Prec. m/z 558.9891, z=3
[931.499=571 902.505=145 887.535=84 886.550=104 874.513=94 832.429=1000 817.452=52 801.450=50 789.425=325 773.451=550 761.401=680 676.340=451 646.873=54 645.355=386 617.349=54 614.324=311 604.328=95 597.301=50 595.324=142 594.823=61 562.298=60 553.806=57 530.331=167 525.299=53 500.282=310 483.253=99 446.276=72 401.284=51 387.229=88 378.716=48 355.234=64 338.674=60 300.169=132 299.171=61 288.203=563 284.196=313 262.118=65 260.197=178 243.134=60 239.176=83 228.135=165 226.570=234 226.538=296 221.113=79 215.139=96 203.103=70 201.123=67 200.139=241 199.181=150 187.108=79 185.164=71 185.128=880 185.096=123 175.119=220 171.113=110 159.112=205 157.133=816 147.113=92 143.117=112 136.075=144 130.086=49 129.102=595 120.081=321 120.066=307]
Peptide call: ERYINIIKDEILR 0.99
Modified residues: none; Theoretical neutral mass: 1673.9465 Da; Error: -0.6 ppm; Backbone bonds with an ion: 9 of 12; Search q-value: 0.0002; Protein: histidine kinase (Ferpe_1515, H9UDJ0); Position in protein: 724-736; Protein's organism: Fervidobacterium pennivorans; Observed mass: 1673.945 Da; Residues the ladder does not order: E1-I4
Explained peaks: 136.075 imm. Y | 175.119 y1 | 288.203 y2 | 338.674 b5++ | 378.716 y6-NH3++ | 387.229 y6++ | 401.284 y3 | 530.331 y4 | 562.298 b4 | 645.355 y5 | 676.340 b5 | 773.451 y6 | 789.425 b6 | 874.513 a7 | 902.505 b7
Likely also present: ALVAFNPDLR (2+, m/z 558.31): 185.128 b2 | 284.196 b3 | 355.234 b4 | 500.282 y4 | 614.324 y5 | 832.429 y7 | 931.499 y8

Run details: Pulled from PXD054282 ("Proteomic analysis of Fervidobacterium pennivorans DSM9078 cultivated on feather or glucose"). Source species: Fervidobacterium pennivorans DSM 9078. Sample conditions: strain: DSM 9078; genome: CP003260. The digest was prepared with trypsin. The experiment used Orbitrap Exploris 480 as its mass spectrometer.